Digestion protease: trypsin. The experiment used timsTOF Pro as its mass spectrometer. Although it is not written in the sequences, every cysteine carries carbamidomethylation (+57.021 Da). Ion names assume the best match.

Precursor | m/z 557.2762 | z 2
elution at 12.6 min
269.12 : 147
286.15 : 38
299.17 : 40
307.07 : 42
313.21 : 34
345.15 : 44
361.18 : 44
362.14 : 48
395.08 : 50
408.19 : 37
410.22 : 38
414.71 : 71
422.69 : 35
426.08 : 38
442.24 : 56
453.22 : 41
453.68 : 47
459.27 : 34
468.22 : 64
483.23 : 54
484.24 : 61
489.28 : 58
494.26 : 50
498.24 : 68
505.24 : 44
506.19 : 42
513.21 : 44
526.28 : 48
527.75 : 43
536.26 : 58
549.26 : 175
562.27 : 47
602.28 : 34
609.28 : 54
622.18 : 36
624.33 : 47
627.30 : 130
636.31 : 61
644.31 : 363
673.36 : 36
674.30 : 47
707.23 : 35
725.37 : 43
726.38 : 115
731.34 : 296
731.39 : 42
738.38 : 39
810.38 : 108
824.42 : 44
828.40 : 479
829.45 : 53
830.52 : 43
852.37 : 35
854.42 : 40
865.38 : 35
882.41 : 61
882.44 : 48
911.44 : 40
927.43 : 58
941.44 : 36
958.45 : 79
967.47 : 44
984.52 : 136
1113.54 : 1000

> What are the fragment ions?
269.12 b2-NH3; 286.15 b2; 361.18 y3; 414.71 y7++; 468.22 int. PSPW; 484.24 y8-NH3++; 644.31 y5; 731.34 y6; 810.38 y7-H2O; 828.40 y7; 854.42 a7; 865.38 b7-NH3; 882.41 b7; 967.47 y8-NH3; 984.52 y8; 1113.54 prec

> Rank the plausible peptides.
ERPSPWEGR
How sure: 99%

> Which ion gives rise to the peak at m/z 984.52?
m/z 984.52: y8, the last 8 residues (RPSPWEGR), charge 1+.

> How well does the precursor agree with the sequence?
The calculated m/z equals 557.2754; accordingly, the error equals +1.4 ppm.

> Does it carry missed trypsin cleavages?
Zero.

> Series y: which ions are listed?
y3, y5, y6, y7 and y8.